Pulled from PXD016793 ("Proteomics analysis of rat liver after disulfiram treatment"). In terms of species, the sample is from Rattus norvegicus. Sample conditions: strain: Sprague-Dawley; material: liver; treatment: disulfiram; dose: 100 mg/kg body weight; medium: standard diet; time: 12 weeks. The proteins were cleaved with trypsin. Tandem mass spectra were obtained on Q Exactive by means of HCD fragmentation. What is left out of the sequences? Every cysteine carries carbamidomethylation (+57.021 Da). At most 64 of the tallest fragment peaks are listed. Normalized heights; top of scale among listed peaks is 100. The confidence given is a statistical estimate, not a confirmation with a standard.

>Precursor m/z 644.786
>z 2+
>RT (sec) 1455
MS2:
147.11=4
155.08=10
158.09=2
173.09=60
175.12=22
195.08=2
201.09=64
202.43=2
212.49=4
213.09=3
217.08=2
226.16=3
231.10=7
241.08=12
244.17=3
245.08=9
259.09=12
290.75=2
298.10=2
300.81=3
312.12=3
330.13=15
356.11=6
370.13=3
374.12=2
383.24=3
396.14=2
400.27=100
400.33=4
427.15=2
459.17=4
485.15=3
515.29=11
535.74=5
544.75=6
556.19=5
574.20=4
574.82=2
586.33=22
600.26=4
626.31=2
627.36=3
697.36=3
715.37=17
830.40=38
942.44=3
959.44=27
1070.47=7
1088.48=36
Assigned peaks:
- y_1, 175.12
- y_3, 400.27
- y_4, 515.29
- y_5, 586.33
- y_6, 715.37
- y_7, 830.40
- y_8, 959.44
- y_9, 1088.48
- y_9^2, 544.75
- b_2, 201.09
- b_3, 330.13
- b_4, 459.17
- b_5, 574.20
- y_1-NH3, 158.09
- y_3-NH3, 383.24
- y_6-H2O, 697.36
- y_9-H2O, 1070.47
- y_9-H2O^2, 535.74
- y_10-H2O^2, 600.26
- b_3-H2O, 312.12
- b_5-H2O, 556.19
- a_2, 173.09
- int(DP), 213.09
- int(ED-CO), 217.08
- int(PK), 226.16
- int(EE-CO), 231.10
- int(EE-H2O), 241.08
- int(ED), 245.08
- int(EE), 259.09
- int(EED-H2O), 356.11
- int(EED), 374.12
Best hit: AEEEDEADPKR
Chance of being right: 0.99
Also possible: none in contention
Modified residues: none
Calculated monoisotopic mass: 1287.5579 Da
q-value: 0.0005
Specificity: one end was not made by the enzyme
Order taken from the database: A1-E2, P9-K10